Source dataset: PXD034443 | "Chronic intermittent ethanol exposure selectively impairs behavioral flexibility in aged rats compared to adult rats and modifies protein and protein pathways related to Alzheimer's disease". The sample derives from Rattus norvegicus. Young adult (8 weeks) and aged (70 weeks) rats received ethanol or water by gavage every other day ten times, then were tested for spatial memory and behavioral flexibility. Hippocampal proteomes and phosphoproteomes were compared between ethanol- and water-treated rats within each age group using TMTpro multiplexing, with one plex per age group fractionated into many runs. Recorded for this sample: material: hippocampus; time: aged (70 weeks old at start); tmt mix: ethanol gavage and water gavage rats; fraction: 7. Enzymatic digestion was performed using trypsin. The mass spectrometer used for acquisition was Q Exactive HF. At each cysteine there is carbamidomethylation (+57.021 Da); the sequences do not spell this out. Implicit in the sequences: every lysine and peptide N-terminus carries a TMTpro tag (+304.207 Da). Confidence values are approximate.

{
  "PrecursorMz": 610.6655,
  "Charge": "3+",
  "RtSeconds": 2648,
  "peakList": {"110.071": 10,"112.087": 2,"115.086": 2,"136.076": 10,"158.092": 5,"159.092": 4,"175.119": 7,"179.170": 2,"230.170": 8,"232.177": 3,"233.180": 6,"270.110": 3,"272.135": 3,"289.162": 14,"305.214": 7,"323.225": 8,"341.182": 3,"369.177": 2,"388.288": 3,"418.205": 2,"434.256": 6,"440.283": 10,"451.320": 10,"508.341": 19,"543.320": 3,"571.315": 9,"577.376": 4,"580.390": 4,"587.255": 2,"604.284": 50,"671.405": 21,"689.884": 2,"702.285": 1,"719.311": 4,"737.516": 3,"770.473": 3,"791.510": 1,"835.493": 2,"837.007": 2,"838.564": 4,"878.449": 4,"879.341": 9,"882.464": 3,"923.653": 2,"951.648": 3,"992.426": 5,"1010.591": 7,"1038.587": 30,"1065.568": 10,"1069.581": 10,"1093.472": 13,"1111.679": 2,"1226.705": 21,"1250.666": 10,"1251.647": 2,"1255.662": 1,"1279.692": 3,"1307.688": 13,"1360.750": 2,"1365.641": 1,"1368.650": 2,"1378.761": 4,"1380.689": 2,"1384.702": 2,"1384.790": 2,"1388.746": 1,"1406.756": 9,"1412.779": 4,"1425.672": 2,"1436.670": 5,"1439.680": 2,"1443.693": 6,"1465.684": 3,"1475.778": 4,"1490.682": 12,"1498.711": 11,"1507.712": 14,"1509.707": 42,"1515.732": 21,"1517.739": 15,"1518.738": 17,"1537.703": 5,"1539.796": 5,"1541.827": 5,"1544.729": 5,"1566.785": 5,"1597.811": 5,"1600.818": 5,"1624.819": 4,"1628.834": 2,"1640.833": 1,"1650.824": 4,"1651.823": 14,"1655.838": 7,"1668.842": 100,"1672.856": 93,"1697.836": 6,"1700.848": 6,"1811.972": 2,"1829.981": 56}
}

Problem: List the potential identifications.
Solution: {"KTICDWEGGR": "99%"}

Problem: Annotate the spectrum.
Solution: immonium R-NH3 112.087, y1-NH3 158.092, immonium W 159.092, y1 175.119, y3-NH3 272.135, y3 289.162, cleaved tag 305.214, y4 418.205, y5-NH3 587.255, y5 604.284, y6-NH3 702.285, y6 719.311, b1 737.516, b2 838.564, y7 879.341, a3 923.653, b3 951.648, y8 992.426, y9 1093.472, b4 1111.679, b5 1226.705, a6 1384.790, b6 1412.779, b7 1541.827, parent 1829.981

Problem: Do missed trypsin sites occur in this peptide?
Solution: 1 (after K1).